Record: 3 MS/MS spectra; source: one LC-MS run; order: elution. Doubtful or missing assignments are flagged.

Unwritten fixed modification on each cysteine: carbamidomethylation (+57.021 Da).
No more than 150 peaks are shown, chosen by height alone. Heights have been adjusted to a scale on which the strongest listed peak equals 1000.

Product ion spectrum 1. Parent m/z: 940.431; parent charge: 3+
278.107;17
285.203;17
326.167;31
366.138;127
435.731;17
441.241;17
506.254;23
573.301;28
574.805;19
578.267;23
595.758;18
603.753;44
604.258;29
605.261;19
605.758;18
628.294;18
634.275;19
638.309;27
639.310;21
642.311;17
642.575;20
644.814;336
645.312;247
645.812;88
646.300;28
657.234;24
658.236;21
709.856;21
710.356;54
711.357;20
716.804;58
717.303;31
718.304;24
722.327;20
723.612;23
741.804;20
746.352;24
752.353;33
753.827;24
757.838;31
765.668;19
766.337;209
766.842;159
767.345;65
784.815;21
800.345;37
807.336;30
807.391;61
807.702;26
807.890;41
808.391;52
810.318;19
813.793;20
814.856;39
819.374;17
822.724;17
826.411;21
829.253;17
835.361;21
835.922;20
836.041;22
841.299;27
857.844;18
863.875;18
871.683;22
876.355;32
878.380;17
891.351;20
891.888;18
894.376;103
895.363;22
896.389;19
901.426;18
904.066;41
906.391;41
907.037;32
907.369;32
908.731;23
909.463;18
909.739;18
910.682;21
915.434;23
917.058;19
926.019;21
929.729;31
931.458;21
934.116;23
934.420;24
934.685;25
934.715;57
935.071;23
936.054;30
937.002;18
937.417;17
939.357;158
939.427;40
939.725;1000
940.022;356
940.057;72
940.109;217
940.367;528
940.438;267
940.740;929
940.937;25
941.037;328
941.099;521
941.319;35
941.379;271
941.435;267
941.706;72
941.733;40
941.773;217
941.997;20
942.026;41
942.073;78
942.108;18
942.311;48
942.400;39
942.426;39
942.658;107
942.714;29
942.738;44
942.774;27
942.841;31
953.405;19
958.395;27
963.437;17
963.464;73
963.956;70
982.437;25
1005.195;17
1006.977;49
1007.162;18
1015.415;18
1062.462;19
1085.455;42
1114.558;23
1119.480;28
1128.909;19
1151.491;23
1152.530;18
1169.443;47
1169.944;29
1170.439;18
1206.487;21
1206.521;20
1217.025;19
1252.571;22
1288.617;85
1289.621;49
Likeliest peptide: RS[+79.9663]LPDSASPAGSPEVPGPCSSSAGLDLK
Assignment confidence: 45%
Alternatives: RSLPDS[+79.9663]ASPAGSPEVPGPCSSSAGLDLK, probability 40%
The peaks do not settle the modification site.
Protein match: Ubiquitin carboxyl-terminal hydrolase MINDY-2 (MINDY2, Q8NBR6)
Location: 61-88
Taxon: Homo sapiens
Annotated peaks (top candidate):
* 1288.617 = y13
* 644.814 = y13^2+
* 807.391 = y16^2+
* 963.464 = y20^2+
* 1006.977 = y21^2+
* 807.336 = b7
* 894.376 = b8
* 1062.462 = b10
* 1119.480 = b11
* 1206.521 = b12
* 603.753 = b12^2+
* 716.804 = b14^2+
* 766.337 = b15^2+
* 814.856 = b16^2+
* 891.888 = b18^2+
* 1015.415 = b20^2+
* 876.355 = b8-H2O
* 757.838 = b15-NH3^2+
* 934.420 = precursor-H2O^3+
* 940.438 = precursor^3+
* 326.167 = internal-LPD
* 604.258 = b12^2+ 13C
* 645.312 = y13^2+ 13C
* 645.812 = y13^2+ 13C2
* 717.303 = b14^2+ 13C
* 766.842 = b15^2+ 13C
* 767.345 = b15^2+ 13C2
* 807.890 = y16^2+ 13C
* 808.391 = y16^2+ 13C2
* 1289.621 = y13 13C

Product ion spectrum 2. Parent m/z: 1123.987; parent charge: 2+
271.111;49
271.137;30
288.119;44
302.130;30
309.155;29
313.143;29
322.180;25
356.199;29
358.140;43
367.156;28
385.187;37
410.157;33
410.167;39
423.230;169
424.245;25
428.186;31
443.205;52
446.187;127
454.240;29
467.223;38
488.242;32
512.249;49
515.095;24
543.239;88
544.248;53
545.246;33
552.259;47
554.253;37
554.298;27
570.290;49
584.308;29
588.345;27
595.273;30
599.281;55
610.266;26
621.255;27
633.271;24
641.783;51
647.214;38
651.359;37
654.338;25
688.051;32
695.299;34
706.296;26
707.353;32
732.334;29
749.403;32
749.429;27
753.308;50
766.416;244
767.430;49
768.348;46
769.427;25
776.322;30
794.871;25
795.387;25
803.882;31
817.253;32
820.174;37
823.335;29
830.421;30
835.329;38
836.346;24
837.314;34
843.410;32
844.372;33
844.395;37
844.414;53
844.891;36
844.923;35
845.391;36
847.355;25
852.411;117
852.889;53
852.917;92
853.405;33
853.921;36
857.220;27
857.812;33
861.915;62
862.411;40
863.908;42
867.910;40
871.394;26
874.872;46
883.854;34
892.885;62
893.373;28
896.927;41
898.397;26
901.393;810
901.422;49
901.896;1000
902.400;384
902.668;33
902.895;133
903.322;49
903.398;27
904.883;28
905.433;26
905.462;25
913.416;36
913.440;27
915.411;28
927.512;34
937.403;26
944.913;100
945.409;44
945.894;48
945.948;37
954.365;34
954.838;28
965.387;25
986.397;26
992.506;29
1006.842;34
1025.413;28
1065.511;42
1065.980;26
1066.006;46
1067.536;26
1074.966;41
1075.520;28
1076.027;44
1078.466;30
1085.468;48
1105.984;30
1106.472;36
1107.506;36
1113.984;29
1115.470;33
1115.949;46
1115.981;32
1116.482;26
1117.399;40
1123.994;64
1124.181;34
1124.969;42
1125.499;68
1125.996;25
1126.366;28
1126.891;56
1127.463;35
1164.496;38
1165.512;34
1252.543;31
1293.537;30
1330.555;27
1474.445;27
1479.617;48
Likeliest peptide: GTEASPPQNNSGSSS[+79.9663]PVFTFR
Assignment confidence: 75%
Alternatives: GTEASPPQNNSGS[+79.9663]SSPVFTFR, probability 5%; GTEASPPQNNSGSS[+79.9663]SPVFTFR, probability 5%
The peaks do not settle the modification site.
Protein match: Calmodulin-regulated spectrin-associated protein 3 (CAMSAP3, Q9P1Y5)
Location: 337-357
Taxon: Homo sapiens
Annotated peaks (top candidate):
* 322.180 = y2
* 423.230 = y3
* 570.290 = y4
* 766.416 = y6
* 1107.506 = y9
* 1164.496 = y10
* 1479.617 = y13
* 852.889 = y15^2+
* 901.393 = y16^2+
* 944.913 = y17^2+
* 288.119 = b3
* 446.187 = b5
* 543.239 = b6
* 768.348 = b8
* 651.359 = y5-H2O
* 749.403 = y6-NH3
* 915.411 = y7-H2O
* 803.882 = y15-H3PO4^2+
* 844.372 = y15-NH3^2+
* 852.411 = y16-H3PO4^2+
* 892.885 = y16-NH3^2+
* 428.186 = b5-H2O
* 1115.470 = precursor-NH3^2+
* 302.130 = internal-TEA
* 852.917 = y16-H3PO4^2+ 13C
* 901.896 = y16^2+ 13C
* 902.400 = y16^2+ 13C2
* 902.895 = y16^2+ 13C3
* 945.409 = y17^2+ 13C
* 1115.981 = precursor-NH3^2+ 13C
* 1116.482 = precursor-NH3^2+ 13C2

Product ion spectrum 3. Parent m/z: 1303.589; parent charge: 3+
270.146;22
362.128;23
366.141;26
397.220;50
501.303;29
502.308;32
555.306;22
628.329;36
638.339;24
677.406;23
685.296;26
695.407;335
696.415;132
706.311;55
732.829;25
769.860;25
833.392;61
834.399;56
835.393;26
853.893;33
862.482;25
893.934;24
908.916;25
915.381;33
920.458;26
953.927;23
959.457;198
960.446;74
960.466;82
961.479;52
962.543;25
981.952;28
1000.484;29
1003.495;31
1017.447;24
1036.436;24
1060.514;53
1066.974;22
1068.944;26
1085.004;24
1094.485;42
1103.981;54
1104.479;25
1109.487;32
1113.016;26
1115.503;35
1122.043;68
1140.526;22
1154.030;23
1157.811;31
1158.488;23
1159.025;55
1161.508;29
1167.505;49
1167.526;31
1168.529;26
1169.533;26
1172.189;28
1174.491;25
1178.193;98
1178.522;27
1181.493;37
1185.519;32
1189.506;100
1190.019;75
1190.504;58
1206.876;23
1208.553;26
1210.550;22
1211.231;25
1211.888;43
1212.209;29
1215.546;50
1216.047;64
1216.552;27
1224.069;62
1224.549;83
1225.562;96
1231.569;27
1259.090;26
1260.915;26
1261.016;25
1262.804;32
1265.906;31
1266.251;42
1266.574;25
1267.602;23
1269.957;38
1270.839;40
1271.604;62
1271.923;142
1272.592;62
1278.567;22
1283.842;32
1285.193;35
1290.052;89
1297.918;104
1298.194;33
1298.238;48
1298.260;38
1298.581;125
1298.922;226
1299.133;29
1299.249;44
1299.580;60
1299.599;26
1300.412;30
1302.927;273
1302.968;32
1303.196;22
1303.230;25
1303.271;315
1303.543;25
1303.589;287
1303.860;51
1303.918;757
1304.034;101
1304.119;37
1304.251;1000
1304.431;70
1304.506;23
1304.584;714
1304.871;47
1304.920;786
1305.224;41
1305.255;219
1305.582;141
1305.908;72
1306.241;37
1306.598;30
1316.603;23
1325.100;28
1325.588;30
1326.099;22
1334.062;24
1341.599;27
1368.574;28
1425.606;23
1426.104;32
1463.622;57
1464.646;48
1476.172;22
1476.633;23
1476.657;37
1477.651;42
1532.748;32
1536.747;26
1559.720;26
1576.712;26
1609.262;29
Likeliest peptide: YDTPIDKPSDSLSIGNGDNSQQISNSDTPS[+79.9663]PPPGLSK
Assignment confidence: 85%
Share of listed intensity explained: 39%
Protein match: CCR4-NOT transcription complex subunit 4 (CNOT4, O95628)
Location: 272-308
Taxon: Homo sapiens
Order not shown by the fragments: Y1-K7, P8-I14, G15-D18, S20-Q22, S24-D27, P29-S30, P33-K37
Annotated peaks:
* 501.303 = y5
* 695.407 = y7
* 959.457 = y9
* 1060.514 = y10
* 1463.622 = y14
* 1576.712 = y15
* 960.446 = y18^2+
* 1017.447 = y19^2+
* 833.392 = b7
* 1532.748 = b14
* 677.406 = y7-H2O
* 962.543 = y10-H3PO4
* 1158.488 = y11-NH3
* 1559.720 = y15-NH3
* 362.128 = b3-H2O
* 1115.503 = b10-NH3
* 1094.485 = b21-NH3^2+
* 1297.918 = precursor-NH3^3+
* 1303.589 = precursor^3+
* 696.415 = y7 13C
* 834.399 = b7 13C
* 960.466 = y9 13C
* 1298.260 = precursor-NH3^3+ 13C
* 1303.918 = precursor^3+ 13C
* 1304.251 = precursor^3+ 13C2
* 1304.584 = precursor^3+ 13C3

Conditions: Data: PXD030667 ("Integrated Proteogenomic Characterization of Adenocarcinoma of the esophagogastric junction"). The sample was prepared from Homo sapiens. The proteins were cleaved with trypsin. MS/MS acquired on autoflex.